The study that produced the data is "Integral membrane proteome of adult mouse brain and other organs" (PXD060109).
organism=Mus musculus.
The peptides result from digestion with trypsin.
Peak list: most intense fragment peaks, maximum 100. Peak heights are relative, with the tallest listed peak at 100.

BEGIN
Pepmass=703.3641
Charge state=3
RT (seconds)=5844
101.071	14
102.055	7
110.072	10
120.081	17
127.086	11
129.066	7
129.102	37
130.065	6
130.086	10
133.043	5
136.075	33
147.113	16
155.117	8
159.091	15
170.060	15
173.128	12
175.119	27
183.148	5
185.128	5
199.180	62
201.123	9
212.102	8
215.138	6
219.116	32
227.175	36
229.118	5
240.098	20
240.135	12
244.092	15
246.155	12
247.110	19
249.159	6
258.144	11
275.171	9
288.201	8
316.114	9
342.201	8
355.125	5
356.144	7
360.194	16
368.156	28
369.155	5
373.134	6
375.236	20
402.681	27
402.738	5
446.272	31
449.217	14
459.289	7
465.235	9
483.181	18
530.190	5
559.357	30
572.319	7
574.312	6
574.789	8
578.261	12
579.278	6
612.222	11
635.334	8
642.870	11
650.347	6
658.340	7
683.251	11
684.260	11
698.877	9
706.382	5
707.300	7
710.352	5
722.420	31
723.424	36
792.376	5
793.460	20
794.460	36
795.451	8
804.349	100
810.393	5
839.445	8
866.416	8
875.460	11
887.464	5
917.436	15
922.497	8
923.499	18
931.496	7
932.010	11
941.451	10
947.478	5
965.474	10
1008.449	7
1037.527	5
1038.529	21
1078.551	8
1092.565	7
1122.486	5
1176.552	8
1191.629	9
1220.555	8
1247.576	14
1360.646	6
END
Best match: ILYTEKIAC[Carbamidomethyl]VLPEEC[Propionamide]QK
Conf.: 0.90
Could also be: none in contention
Mods: carbamidomethylation on C9 and propionamide on C15
Elemental formula: C93H154N22O29S2
Precursor mass error: +0.5 ppm
Explained intensity: 35%
Cleavages seen: 12 of 16
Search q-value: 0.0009
Source protein: Sodium/glucose cotransporter 1 (Slc5a1, Q8C3K6)
Location: 337-353
Organism: Mus musculus
Neutral mass: 2107.070 Da
Peak labels:
immonium Q: 101.071
immonium E: 102.055
y1-H2O: 129.102
y1-NH3: 130.086
immonium C(cam): 133.043
immonium Y: 136.075
y1: 147.113
a2: 199.180
b2: 227.175
y2-NH3: 258.144
y2: 275.171
internal PEE: 356.144
y6++: 402.681
y3: 449.217
internal PEEC[Propionamide]: 530.190
y4: 578.261
y5: 707.300
y6: 804.349
y7: 917.436
y15++: 941.451
b9: 1092.565
y9: 1176.552
b10: 1191.629
y10: 1247.576
y11: 1360.646